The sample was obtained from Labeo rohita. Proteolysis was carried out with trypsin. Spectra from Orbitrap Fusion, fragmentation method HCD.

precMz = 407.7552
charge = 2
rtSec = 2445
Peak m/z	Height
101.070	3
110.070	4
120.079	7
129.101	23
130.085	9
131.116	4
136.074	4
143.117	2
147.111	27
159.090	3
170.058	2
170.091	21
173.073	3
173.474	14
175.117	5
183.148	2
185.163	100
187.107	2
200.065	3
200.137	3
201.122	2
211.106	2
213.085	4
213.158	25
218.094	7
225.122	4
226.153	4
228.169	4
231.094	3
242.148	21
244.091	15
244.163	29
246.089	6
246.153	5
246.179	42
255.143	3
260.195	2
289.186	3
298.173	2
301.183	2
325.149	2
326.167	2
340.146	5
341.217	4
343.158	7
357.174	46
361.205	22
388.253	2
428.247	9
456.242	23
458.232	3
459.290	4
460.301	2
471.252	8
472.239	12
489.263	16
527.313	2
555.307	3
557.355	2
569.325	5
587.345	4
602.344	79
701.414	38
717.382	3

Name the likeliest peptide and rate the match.
IVLQDVK, almost certain, 99%

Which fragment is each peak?
a2 185.163
y5 602.344
internal LQD 357.174
y2 246.179
y6 701.414
y1 147.111
b2 213.158
y1-H2O 129.101
internal VLQD 456.242
y3 361.205
internal LQ 242.148
y4 489.263
internal QD 244.091
y4-NH3 472.239
y1-NH3 130.085
y4-H2O 471.252
internal QDV 343.158
b5 569.325
internal VLQ 341.217
y2-H2O 228.169
Imm-Q 101.070

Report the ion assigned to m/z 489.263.
The peak at m/z 489.263 is y4: the last 4 residues (QDVK), charge 1+.

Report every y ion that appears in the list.
y1, y2, y3, y4, y5 and y6.

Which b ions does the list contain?
b2 and b5.